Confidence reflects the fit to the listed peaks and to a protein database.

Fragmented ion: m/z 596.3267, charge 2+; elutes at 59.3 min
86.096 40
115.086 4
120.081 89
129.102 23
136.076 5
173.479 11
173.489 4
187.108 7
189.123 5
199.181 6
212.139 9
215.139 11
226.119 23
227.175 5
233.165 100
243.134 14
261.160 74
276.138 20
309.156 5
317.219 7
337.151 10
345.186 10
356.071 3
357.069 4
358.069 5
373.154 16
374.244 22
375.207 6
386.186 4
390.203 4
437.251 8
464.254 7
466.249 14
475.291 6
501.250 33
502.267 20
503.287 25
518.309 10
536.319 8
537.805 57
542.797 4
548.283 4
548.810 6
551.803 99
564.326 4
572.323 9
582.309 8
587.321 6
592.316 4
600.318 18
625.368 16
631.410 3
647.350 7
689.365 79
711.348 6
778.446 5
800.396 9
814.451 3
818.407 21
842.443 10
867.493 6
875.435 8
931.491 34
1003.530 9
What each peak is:
189.123	y2
317.219	y3
464.254	y4
592.316	y5
689.365	y6
345.186	y6^2
818.407	y7
931.491	y8
466.249	y8^2
261.160	b2
374.244	b3
503.287	b4
875.435	b7
1003.530	b8
502.267	b8^2
551.803	b9^2
625.368	y6-CH4SO
800.396	y7-H2O
867.493	y8-CH4SO
542.797	b9-H2O^2
233.165	a2
475.291	a4
564.326	prec-CH4SO^2
587.321	prec-H2O^2
199.181	int(LL-CO)
215.139	int(LE-CO)
226.119	int(PQ)
227.175	int(LL)
243.134	int(LE)
276.138	int(M(ox)K)
373.154	int(PQM(ox))
375.207	int(M(ox)KV)
501.250	int(PQM(ox)K)
600.318	int(PQM(ox)KV)
86.096	immonium L/I
120.081	immonium F
Candidate: FLLEPQM(ox)KVA (very high, 99%)
Theoretical neutral mass: 1190.6369 Da
Mass error: +1.6 ppm
Bond coverage: 8 of 9
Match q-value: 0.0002
Taxon: Homo sapiens

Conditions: Species of origin: Homo sapiens. Experimental condition: run type: fraction series; strain: SK-N-MC expressing HLA-A*02:01; material: cells; health: Ewing sarcoma; treatment: interferon gamma; dose: 100 IU/mL; time: 24 h; extract: HLA class I peptides (bb7.2 immunoprecipitation); fraction: 4. Keep in mind that nobody digested this sample with a protease before measuring it. Spectra were acquired by HCD fragmentation; the instrument was Orbitrap Fusion.